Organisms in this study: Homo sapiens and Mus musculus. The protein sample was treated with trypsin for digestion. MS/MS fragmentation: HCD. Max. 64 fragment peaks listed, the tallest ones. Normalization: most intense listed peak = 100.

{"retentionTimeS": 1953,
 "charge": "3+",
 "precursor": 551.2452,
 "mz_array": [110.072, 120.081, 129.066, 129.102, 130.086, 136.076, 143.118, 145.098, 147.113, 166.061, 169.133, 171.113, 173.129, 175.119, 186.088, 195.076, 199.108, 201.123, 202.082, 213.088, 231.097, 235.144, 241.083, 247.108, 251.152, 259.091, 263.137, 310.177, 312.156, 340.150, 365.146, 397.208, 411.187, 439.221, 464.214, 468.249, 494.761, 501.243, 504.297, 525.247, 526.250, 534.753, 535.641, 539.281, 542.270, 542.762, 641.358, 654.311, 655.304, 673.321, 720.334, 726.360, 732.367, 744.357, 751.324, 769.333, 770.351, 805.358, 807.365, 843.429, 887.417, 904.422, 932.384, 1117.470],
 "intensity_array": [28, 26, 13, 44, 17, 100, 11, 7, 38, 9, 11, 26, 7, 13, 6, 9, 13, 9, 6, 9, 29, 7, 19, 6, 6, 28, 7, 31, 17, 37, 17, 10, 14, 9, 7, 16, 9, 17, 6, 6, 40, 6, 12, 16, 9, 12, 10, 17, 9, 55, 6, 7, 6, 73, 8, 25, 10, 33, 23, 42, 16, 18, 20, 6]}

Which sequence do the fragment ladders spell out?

Precursor neutral mass is 1650.714 Da (m/z 551.2452, charge state 3+).

Take water plus a proton (19.018) as the start and read the y series from the C-terminus:
y1 147.113: +128.095 = K
y2 310.177: +163.064 = Y
y3 397.208: +87.031 = S
y4 468.249: +71.041 = A
y5 539.281: +71.032 = A
y6 654.311: +115.030 = D
y7 769.333: +115.022 = D
y(n) 1117.470: +348.137 = an unresolved gap
Mass difference, last y ion to MH+: 534.25 = an unresolved gap

We read the b series from the N-terminus, starting from a proton (1.007):
b2 202.082: +201.075 = perhaps N + S (order unknown)
b3 365.146: +163.064 = Y
b4 464.214: +99.068 = V
b(n) 720.334: +256.120 = maybe Q + Q

b 464.214 plus y 1117.470 differs from the neutral mass plus two protons by 71.04 = A
b 720.334 plus y 1117.470 differs from the neutral mass plus two protons by 185.08 = perhaps A + N, or G + Q (order unknown)
b 720.334 plus y 769.333 differs from the neutral mass plus two protons by 163.06 = Y

These steps get as far as [201.075]YVA[185.08]YDDAASYK, leaving the gaps open.

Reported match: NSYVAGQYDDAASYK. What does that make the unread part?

201.075 = NS (calculated 201.075)
185.08 = GQ (calculated 185.080)
Its calculated mass is 1650.716 Da, and the precursor gives 1650.714.

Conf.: 99%
Ion assignments: y1 = 147.113; y2 = 310.177; y3 = 397.208; y3++ = 199.108; y4 = 468.249; y5 = 539.281; y6 = 654.311; y7 = 769.333; y10 = 1117.470; b2 = 202.082; b3 = 365.146; b4 = 464.214; b7 = 720.334; y1-H2O = 129.102; y1-NH3 = 130.086; y7-H2O = 751.324; immonium Y = 136.076